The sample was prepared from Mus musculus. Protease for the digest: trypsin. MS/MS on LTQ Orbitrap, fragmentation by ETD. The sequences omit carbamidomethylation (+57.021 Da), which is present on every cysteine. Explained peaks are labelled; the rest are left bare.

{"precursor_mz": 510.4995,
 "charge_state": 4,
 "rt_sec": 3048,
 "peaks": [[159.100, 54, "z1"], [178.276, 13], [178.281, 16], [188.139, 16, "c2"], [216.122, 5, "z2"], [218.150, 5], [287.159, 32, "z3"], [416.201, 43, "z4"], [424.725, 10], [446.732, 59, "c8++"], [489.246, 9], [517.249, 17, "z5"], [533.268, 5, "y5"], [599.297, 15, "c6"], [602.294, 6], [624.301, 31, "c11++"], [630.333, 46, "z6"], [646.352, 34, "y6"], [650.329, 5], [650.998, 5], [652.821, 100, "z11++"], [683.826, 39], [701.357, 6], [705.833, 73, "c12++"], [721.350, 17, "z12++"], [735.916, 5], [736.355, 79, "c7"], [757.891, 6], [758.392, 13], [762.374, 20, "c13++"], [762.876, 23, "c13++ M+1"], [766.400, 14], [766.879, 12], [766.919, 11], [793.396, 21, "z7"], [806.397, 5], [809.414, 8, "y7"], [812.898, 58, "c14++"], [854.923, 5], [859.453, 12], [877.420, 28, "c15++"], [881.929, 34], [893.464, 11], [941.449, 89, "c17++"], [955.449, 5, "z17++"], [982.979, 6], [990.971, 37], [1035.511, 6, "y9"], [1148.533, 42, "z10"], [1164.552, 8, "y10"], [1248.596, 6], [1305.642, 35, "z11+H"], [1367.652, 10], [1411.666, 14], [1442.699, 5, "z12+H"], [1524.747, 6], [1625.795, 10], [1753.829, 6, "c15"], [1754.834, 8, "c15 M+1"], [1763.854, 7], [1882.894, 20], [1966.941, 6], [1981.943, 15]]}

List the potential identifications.
* IGCPPGHREEPYLTEAGR	firm, 99%

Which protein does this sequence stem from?
Gamma-tubulin complex component 6 (Tubgcp6, G5E8P0), residues 300 to 317.

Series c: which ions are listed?
c2, c6, c7, c8, c11, c12, c13, c14, c15 and c17.